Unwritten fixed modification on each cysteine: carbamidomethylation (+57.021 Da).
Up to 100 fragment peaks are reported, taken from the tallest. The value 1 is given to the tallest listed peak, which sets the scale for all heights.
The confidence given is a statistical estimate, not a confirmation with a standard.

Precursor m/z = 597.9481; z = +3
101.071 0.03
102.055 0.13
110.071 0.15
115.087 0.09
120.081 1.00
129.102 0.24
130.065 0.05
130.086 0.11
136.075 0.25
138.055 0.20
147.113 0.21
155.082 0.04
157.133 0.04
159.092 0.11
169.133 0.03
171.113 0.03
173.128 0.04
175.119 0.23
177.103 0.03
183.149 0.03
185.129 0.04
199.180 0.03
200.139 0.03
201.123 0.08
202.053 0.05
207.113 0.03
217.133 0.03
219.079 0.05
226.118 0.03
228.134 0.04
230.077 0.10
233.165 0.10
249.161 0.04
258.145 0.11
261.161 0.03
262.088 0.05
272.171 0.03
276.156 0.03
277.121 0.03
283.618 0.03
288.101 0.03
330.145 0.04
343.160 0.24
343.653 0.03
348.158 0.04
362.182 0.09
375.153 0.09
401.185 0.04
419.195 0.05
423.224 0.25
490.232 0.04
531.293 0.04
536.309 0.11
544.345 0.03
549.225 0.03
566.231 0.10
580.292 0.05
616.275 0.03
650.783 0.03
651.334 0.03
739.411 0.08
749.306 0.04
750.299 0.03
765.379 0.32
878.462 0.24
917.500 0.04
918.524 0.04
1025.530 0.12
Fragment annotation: 102.055 -> imm E, 120.081 -> imm F, 129.102 -> y1-H2O, 130.086 -> y1-NH3, 147.113 -> y1, 155.082 -> b2-CH4SO, 173.128 -> internal SI-CO, 200.139 -> internal IN-CO, 201.123 -> internal SI, 219.079 -> b2, 228.134 -> internal IN, 230.077 -> internal ND, 233.165 -> internal FI-CO, 258.145 -> y2-H2O, 261.161 -> internal FI, 262.088 -> internal M(ox)N, 276.156 -> y2, 277.121 -> internal FE, 288.101 -> b3-H2O, 330.145 -> internal M(ox)SI-H2O, 343.160 -> internal IND, 348.158 -> internal M(ox)SI, 401.185 -> b4-H2O, 419.195 -> b4, 423.224 -> y3, 490.232 -> internal FIND, 536.309 -> y4, 566.231 -> b5, 616.275 -> b6-CH4SO, 651.334 -> y5, 765.379 -> y6, 878.462 -> y7, 1025.530 -> y8
Peptide matches:
1. AM(ox)SIM(ox)NSFINDIFEK	99%
Theoretical neutral mass: 1790.8219 Da; Precursor mass error: +0.3 ppm; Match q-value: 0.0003; Residues the ladder does not order: A1-M2, S3-I4, N6-S7

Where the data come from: Proteolysis was carried out with trypsin. Mass spectrometer used: Q Exactive.